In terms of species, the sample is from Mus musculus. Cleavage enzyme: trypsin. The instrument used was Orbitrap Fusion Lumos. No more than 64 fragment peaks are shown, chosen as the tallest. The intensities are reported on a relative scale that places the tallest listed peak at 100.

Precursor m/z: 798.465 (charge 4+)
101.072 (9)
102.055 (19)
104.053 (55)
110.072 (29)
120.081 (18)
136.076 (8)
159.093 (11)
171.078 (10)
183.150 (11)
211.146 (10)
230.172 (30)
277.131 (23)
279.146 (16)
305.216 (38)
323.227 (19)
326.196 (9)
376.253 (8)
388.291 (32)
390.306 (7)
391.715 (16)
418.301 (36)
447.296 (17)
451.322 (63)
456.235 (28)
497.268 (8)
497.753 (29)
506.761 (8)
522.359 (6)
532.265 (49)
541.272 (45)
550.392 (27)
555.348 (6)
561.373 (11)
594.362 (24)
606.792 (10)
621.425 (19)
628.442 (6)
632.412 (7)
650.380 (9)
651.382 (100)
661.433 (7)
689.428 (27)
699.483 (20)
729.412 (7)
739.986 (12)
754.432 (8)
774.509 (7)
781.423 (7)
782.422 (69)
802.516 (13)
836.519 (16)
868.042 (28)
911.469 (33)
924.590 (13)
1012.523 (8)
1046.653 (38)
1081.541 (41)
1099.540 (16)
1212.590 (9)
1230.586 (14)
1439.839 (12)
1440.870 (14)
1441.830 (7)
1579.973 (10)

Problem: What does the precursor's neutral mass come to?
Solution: 3189.831 Da, the result of (m/z minus 1.00728) times 4.

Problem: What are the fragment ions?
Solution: {"451.32": "y_1", "550.39": "y_2", "621.43": "y_3", "836.52": "y_5", "1046.65": "y_7", "739.99": "y_8^2", "868.04": "y_11^2", "924.59": "y_12^2", "376.25": "b_1", "447.30": "b_2", "594.36": "b_3", "651.38": "b_4", "782.42": "b_5", "911.47": "b_6", "1012.52": "b_7", "1099.54": "b_8", "1230.59": "b_9", "1081.54": "b_8-H2O", "1212.59": "b_9-H2O", "754.43": "a_5", "183.15": "PL-CO internal", "211.15": "PL internal", "561.37": "QK[TMTpro] internal", "632.41": "AQK[TMTpro] internal", "689.43": "GAQK[TMTpro] internal", "101.07": "Imm-Q", "102.06": "Imm-E", "104.05": "Imm-M", "120.08": "Imm-F", "305.22": "tag ion"}

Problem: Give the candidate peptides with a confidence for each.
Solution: [TMTpro]-AAFGMETSMLLGAQK[TMTpro]PLSQAVK[TMTpro], probability 99%

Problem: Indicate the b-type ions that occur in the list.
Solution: b1, b2, b3, b4, b5, b6, b7, b8 and b9.